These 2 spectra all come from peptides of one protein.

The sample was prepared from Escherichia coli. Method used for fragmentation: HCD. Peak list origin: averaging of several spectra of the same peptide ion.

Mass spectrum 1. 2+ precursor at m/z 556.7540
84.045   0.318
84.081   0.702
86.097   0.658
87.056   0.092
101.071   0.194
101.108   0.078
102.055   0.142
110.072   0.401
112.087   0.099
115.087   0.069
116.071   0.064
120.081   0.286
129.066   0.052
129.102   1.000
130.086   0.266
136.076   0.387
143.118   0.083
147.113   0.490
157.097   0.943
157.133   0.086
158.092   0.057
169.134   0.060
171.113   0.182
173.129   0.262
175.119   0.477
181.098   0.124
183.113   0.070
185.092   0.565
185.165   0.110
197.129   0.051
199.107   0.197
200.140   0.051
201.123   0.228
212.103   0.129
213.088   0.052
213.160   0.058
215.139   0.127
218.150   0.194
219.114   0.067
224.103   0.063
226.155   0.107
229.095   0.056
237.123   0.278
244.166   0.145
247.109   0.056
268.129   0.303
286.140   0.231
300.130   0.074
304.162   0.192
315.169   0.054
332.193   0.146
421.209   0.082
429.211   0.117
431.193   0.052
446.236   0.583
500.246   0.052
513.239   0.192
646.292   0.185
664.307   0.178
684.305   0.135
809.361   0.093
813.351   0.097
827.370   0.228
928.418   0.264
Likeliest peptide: SPTYW[+31.9898]NNAK, 0.99
Fragment annotation: 129.102: y1-H2O | 157.097: a2 | 84.081: imm K-NH3 | 446.236: y4 | 185.092: b2 | 147.113: y1 | 136.076: imm Y | 268.129: b3-H2O | 130.086: y1-NH3 | 928.418: y7 | 286.140: b3 | 827.370: y6 | 201.123: y2-NH3 | 199.107: internal-PT | 218.150: y2 | 513.239: y8(2+) | 171.113: internal-PT-CO | 664.307: y5 | 332.193: y3 | 181.098: internal-PT-H2O | 429.211: y4-NH3 | 87.056: imm N | 101.108: imm K | 300.130: internal-NNA | 229.095: internal-NN | 315.169: y3-NH3 | 431.193: b4-H2O | 200.140: y2-H2O

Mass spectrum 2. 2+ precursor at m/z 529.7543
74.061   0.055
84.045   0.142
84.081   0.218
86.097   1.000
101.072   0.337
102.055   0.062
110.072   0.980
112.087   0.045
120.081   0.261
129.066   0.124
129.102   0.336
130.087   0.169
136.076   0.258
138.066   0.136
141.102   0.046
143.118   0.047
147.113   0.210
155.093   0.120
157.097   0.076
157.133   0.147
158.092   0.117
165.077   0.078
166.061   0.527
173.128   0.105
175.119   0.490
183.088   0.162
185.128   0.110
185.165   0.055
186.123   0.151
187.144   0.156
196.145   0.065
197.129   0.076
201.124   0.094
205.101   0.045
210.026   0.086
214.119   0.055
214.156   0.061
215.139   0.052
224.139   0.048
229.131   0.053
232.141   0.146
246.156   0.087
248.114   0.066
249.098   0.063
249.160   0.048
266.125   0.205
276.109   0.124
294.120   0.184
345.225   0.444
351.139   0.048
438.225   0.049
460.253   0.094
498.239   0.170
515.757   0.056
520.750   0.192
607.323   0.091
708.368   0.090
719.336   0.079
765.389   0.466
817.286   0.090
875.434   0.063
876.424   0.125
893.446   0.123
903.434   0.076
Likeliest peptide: [+27.9949]-HQGTFDVAR, 0.99
Fragment annotation: 110.072: imm H | 166.061: b1 | 175.119: y1 | 765.389: y7 | 345.225: y3 | 101.072: imm Q | 120.081: imm F | 266.125: a2 | 520.750: p-H2O(2+) | 294.120: b2 | 84.045: imm Q-NH3 | 138.066: a1 | 876.424: y8-NH3 | 276.109: b2-H2O | 893.446: y8 | 158.092: y1-NH3 | 460.253: y4 | 607.323: y5 | 708.368: y6 | 246.156: y2 | 875.434: y8-H2O | 74.061: imm T | 229.131: y2-NH3 | 438.225: y8-H2O(2+) | 351.139: b3 | 112.087: imm R-NH3

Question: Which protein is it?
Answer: Periplasmic oligopeptide-binding protein OppA (oppA, P23843).

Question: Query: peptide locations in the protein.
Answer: SPTYWNNAK (233-241), HQGTFDVAR (431-439).

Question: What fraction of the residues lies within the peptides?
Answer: 18 of 543 residues; coverage 3%.